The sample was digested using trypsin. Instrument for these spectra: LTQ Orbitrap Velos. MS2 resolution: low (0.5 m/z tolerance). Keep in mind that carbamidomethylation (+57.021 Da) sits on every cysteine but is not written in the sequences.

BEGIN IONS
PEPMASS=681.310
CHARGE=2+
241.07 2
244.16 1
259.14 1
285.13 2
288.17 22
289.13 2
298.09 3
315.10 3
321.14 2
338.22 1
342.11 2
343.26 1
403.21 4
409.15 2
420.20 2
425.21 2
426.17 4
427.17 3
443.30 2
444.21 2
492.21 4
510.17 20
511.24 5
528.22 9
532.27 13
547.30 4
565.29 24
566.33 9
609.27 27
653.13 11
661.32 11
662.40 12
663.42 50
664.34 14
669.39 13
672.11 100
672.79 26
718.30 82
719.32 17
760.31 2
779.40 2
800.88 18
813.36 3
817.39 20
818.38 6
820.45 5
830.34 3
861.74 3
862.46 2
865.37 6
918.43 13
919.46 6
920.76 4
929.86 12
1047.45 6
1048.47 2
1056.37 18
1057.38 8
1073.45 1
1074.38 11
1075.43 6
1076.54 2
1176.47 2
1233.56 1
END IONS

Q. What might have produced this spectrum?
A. QGEETVGEEDIR
Estimated confidence: almost certain

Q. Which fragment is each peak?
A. 288.17 y2; 298.09 b3-NH3; 315.10 b3; 403.21 y3; 426.17 b4-H2O; 444.21 b4; 528.22 b5-NH3; 532.27 y4; 661.32 y5; 672.11 p-H2O++; 718.30 y6; 719.32 y6 isotope; 813.36 b8-NH3; 817.39 y7; 818.38 y7 isotope; 830.34 b8; 918.43 y8; 919.46 y8 isotope; 1047.45 y9; 1048.47 y9 isotope; 1056.37 b10-H2O; 1074.38 b10; 1075.43 b10 isotope

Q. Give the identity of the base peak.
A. The annotation at m/z 672.11 is p-H2O++, which stands for the whole peptide after loss of water.

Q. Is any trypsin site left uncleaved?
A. Zero missed sites.